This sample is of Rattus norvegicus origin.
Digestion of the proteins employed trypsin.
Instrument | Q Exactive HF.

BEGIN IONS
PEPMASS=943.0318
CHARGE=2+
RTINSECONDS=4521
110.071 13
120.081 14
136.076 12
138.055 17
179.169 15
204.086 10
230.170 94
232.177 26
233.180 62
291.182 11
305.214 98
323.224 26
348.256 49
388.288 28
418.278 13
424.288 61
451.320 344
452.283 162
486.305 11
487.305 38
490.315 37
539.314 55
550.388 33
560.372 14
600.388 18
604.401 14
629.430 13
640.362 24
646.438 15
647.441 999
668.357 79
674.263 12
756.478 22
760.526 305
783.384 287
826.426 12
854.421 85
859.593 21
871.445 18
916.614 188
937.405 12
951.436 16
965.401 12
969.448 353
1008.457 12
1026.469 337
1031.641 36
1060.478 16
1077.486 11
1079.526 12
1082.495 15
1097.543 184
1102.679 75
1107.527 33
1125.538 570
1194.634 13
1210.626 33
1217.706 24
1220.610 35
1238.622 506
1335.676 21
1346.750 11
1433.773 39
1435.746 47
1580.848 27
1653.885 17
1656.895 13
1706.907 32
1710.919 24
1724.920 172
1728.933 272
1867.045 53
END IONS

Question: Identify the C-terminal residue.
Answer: Lysine [K].

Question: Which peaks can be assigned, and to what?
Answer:
451.320  y_1 +K(tmtpro)
550.388  y_2 +V
647.441  y_3 +P
760.526  y_4 +L
859.593  y_5 +V
916.614  y_6 +G
1031.641  y_7 +D
1102.679  y_8 +A
1217.706  y_9 +D
1346.750  y_10 +E
1433.773  y_11 +S
452.283  b_1 +(tmtpro)-F
539.314  b_2 +S
668.357  b_3 +E
783.384  b_4 +D
854.421  b_5 +A
969.448  b_6 +D
1026.469  b_7 +G
1125.538  b_8 +V
1238.622  b_9 +L
1335.676  b_10 +P
629.430  y_3-H2O
951.436  b_6-H2O
1008.457  b_7-H2O
1107.527  b_8-H2O
1220.610  b_9-H2O
424.288  a_1
640.362  a_3
826.426  a_5
1097.543  a_8
1210.626  a_9
120.081  F immonium
305.214  cleaved tag

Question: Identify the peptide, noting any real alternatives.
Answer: (tmtpro)-FSEDADGVLPVK(tmtpro)
Confidence in the match: high, 99%

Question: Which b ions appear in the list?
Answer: b1, b2, b3, b4, b5, b6, b7, b8, b9 and b10.